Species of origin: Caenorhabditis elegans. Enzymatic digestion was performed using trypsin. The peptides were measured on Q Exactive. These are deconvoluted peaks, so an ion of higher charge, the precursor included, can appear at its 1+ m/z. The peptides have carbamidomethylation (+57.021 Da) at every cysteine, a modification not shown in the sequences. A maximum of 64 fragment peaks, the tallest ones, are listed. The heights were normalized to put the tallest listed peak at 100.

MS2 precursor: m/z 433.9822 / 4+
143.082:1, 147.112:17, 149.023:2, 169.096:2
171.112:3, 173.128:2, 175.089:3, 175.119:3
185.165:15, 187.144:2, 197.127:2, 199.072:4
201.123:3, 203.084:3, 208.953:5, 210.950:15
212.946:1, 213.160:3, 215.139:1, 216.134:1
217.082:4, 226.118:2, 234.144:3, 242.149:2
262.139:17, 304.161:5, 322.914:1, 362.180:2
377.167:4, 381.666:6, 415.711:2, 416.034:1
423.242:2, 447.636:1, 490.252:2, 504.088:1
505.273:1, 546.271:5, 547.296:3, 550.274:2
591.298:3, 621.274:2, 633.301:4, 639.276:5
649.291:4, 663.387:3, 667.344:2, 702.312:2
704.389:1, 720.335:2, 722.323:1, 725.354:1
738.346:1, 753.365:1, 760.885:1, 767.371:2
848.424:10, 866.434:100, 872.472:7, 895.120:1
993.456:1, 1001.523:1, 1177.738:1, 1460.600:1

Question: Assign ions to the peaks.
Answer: 147.112: y(1), 262.139: y(2), 377.167: y(3), 490.252: y(4), 591.298: y(5), 704.389: y(6), 872.472: y(8), 505.273: y(9)^2, 725.354: y(13)^2, 760.885: y(14)^2, 213.160: b(2), 185.165: a(2), 242.149: VAA internal

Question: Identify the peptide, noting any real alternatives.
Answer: IVAAMTHHPAITLDDK
Estimated confidence: firm, 99%

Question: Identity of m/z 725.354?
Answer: m/z: 725.354 | Ion: y(13)^2 | Description: the last 13 residues (AMTHHPAITLDDK), charge 2+

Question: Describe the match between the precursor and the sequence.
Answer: The mass error is +1.1 ppm, as the calculated m/z is 433.9817.

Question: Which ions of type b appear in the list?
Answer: b2.